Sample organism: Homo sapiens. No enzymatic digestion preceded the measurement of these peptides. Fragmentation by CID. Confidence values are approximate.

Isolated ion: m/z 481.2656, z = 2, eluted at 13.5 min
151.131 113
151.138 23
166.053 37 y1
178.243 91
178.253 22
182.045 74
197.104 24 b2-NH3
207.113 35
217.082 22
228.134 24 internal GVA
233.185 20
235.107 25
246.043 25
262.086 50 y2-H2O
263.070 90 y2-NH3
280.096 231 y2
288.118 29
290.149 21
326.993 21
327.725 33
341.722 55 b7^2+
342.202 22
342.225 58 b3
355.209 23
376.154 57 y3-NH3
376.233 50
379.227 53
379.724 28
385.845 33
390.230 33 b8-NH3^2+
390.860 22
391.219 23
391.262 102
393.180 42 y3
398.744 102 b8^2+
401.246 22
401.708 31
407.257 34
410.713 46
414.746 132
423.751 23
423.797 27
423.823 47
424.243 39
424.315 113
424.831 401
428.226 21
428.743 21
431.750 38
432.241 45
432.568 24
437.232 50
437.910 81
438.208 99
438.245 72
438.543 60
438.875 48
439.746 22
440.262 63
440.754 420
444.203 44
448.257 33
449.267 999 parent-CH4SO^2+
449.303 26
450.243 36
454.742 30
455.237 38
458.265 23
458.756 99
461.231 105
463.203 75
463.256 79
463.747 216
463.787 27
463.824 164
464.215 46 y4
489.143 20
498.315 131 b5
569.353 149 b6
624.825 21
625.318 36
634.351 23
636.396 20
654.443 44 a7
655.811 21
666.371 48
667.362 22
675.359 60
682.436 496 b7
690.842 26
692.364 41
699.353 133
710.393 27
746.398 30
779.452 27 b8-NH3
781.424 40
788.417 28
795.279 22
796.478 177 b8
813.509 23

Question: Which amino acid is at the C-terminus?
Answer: M = methionine.

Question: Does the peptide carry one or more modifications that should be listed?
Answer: Yes: oxidation on M9.

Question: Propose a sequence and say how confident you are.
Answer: GRKGVAINM[+15.9949] (99%)